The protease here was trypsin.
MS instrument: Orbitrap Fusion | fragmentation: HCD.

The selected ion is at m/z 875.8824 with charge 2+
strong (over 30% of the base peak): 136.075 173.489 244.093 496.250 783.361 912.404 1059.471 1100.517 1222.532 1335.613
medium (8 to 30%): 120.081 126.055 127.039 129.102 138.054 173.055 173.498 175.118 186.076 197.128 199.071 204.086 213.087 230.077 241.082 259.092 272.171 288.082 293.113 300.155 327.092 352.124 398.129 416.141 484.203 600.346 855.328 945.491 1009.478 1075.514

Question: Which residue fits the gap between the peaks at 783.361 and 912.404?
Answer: A difference of 129.043 is observed; it matches glutamate (E), residue mass 129.043.

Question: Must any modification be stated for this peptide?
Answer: The answer is no.

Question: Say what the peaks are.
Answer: 175.118 -> y(1) | 496.250 -> y(4) | 783.361 -> y(7) | 912.404 -> y(8) | 1059.471 -> y(9) | 1222.532 -> y(10) | 1335.613 -> y(11) | 173.055 -> b(2) | 288.082 -> b(3) | 416.141 -> b(5) | 327.092 -> b(4)-H2O | 398.129 -> b(5)-H2O | 244.093 -> internal-DGA | 120.081 -> imm(F) | 136.075 -> imm(Y)

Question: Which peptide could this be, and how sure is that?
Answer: GDDGALYFEGTEGTYR (0.99)

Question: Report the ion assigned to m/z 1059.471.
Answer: The annotation at m/z 1059.471 is y(9), which stands for the last 9 residues (FEGTEGTYR), charge 1+.

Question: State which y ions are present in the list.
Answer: y1, y4, y7, y8, y9, y10 and y11.